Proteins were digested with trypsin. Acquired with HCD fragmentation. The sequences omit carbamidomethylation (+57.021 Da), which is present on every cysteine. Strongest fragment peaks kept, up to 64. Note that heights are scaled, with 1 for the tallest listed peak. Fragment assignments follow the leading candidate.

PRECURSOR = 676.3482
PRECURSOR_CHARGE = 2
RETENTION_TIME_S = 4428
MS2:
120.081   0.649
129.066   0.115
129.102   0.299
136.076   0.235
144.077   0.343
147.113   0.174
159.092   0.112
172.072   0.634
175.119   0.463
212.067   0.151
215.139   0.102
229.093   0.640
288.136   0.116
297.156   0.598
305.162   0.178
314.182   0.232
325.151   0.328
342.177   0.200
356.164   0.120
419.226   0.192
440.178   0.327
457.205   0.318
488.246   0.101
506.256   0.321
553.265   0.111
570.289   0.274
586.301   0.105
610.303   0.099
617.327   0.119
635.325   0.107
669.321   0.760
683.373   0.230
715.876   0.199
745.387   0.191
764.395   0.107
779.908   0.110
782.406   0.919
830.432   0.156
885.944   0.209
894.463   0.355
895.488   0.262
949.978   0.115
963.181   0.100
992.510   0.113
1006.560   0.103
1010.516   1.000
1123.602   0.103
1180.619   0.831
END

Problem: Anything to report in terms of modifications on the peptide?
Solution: Yes, it carries carbamylation on the N-terminus.

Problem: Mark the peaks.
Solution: 1010.52 y9; 782.41 y7; 1180.62 y11; 669.32 y6; 229.09 b2; 172.07 b1; 144.08 a1; 325.15 b3-NH3; 440.18 b4-NH3; 506.26 y5; 457.21 b4; 129.10 y1-H2O; 570.29 b5; 895.49 y8; 136.08 immonium Y; 314.18 a3; 683.37 b6; 342.18 b3; 419.23 y4; 147.11 y1; 212.07 b2-NH3; 992.51 y9-H2O; 553.27 b5-NH3; 764.40 y7-H2O; 1123.60 y10; 488.25 y5-H2O

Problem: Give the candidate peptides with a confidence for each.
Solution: (carb)-QGIDILYSGSQK (confident, 99%)